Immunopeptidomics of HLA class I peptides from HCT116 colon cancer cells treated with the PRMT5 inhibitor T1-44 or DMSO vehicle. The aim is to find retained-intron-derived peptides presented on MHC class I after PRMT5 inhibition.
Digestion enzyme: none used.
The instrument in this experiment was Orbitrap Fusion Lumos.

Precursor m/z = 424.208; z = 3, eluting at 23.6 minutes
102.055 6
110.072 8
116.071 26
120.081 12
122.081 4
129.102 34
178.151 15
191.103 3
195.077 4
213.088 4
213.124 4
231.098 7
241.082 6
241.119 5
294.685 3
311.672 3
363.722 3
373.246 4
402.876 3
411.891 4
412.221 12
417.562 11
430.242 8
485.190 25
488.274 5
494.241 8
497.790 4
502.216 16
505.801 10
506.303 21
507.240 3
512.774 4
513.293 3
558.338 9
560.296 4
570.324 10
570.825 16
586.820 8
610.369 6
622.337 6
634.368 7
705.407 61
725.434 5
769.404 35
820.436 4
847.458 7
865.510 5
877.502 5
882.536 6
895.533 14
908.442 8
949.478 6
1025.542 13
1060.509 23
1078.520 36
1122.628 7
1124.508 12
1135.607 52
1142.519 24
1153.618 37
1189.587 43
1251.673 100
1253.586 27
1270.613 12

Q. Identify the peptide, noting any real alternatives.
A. KEEDFKRM(ox)TA
Confidence in the match: 0.99

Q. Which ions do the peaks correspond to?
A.
191.103 → y2 +TA
494.241 → y4 +RM(ox)
622.337 → y5 +K
311.672 → y5++
769.404 → y6 +F
507.240 → y8++ +ED
1142.519 → y9 +E
502.216 → b4
430.242 → y4-CH4SO
558.338 → y5-CH4SO
705.407 → y6-CH4SO
820.436 → y7-CH4SO
949.478 → y8-CH4SO
1078.520 → y9-CH4SO
1124.508 → y9-H2O
241.119 → b2-NH3
485.190 → b4-NH3
402.876 → p-CH4SO+++
1270.613 → p
102.055 → E immonium
120.081 → F immonium

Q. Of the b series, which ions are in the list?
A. b4.